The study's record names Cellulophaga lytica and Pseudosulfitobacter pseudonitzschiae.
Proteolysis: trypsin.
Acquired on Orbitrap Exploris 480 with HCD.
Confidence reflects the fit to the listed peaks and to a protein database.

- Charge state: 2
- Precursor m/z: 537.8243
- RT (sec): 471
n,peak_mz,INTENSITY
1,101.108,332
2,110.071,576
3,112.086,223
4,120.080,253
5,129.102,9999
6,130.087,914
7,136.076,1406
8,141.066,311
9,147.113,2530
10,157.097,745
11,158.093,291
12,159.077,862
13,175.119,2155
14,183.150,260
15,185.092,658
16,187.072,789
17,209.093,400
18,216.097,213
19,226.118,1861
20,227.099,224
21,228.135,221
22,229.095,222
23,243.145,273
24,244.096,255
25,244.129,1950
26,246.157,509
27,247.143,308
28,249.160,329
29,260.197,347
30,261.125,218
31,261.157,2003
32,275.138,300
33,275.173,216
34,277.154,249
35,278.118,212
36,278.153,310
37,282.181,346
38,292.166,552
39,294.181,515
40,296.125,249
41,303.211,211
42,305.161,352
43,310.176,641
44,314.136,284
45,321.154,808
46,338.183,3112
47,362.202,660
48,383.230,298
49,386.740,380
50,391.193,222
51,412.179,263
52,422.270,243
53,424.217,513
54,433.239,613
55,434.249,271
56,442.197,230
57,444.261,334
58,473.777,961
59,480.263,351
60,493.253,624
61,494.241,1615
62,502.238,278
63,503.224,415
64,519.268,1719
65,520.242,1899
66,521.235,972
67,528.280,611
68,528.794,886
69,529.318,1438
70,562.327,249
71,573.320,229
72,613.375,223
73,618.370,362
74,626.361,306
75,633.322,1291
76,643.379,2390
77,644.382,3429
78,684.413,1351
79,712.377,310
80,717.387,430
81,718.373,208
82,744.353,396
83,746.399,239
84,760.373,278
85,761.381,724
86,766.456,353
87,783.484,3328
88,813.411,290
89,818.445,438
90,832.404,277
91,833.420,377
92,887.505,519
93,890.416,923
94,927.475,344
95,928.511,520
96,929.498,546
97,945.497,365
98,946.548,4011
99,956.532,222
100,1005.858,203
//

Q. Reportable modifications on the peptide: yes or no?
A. None.

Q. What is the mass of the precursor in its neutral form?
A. Mass (neutral) 1073.634 Da, computed as (m/z − 1.00728) × 2.

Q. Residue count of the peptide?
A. Peptide length = 9 residues.

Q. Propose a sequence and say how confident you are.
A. KYVARPVNK
Assignment confidence: confident, 99%

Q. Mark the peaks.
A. 129.102: y1-H2O, 946.548: y8, 783.484: y7, 147.113: y1, 261.157: y2, 244.129: y2-NH3, 529.318: precursor-NH3²⁺, 136.076: imm. Y, 684.413: y6, 473.777: y8²⁺, 130.087: y1-NH3, 292.166: b2, 618.370: b5, 766.456: y7-NH3, 444.261: b4-H2O, 101.108: a1, 275.138: b2-NH3, 243.145: y2-H2O, 613.375: y5, 112.086: imm. R-NH3

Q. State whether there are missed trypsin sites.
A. Total missed: 1 (after K1).